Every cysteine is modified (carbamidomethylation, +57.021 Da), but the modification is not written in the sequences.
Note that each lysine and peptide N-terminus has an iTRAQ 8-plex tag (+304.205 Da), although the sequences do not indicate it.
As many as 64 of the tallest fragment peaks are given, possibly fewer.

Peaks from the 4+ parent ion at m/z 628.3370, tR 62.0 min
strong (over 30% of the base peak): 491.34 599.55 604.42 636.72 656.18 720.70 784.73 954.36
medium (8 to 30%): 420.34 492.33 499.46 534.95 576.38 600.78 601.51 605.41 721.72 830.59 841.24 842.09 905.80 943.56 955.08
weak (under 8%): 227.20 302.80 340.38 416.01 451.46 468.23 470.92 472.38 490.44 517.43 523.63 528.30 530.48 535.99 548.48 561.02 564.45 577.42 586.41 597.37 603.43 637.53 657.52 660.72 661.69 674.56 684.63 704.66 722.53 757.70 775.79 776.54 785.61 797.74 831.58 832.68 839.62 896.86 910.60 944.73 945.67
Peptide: DALPELQELEAGRQQQQPR
Reliability: 99%
Precursor mass error: -0.1 ppm | Bond coverage: 12 of 18 | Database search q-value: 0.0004 | Precursor neutral mass: 2509.319 Da
Interpreted peaks: 420.34: b1; 491.34: b2; 492.33: b2 isotope; 499.46: y8^2+; 528.30: y4; 534.95: y9^2+; 576.38: a3; 586.41: b3-H2O; 599.55: y10^2+; 604.42: b3; 605.41: b3 isotope; 636.72: y16^3+; 656.18: y11^2+; 657.52: b9^2+; 720.70: y12^2+; 784.73: y13^2+; 830.59: b5; 831.58: b5 isotope; 841.24: y14^2+; 905.80: y15^2+; 943.56: b6; 944.73: b6 isotope; 954.36: y16^2+

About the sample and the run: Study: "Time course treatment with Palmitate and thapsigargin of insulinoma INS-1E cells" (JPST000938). Organism of origin: Rattus rattus. Sample details: material: INS-1E insulinoma cells; strain: INS-1E. Protein cleavage by trypsin. Peptides were fragmented with CID and the spectra were recorded on LTQ Orbitrap Velos. Fragment m/z values are accurate only to about 0.5.